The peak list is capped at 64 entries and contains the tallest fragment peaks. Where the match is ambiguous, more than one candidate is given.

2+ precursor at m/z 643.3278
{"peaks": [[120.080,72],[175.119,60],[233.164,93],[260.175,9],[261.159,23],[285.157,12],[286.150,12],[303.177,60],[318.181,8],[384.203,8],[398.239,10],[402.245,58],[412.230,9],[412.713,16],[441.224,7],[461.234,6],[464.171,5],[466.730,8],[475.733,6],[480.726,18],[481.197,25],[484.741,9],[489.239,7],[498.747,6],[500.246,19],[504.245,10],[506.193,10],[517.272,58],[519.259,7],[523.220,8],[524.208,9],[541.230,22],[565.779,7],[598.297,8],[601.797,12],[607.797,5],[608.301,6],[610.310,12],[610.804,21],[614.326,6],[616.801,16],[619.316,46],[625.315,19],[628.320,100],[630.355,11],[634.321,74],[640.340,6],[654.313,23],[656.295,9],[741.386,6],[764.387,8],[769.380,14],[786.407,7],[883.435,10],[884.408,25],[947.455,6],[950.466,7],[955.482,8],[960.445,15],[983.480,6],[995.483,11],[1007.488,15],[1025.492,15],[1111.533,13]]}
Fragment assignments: none
Call: unidentified
Measured neutral mass: 1284.641 Da

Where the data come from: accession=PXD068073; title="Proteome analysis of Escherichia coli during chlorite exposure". Derived from Escherichia coli. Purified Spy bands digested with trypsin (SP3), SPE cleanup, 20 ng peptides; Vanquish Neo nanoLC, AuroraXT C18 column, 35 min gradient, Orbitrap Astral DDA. Cleaved with trypsin. The instrument in this experiment was Orbitrap Astral.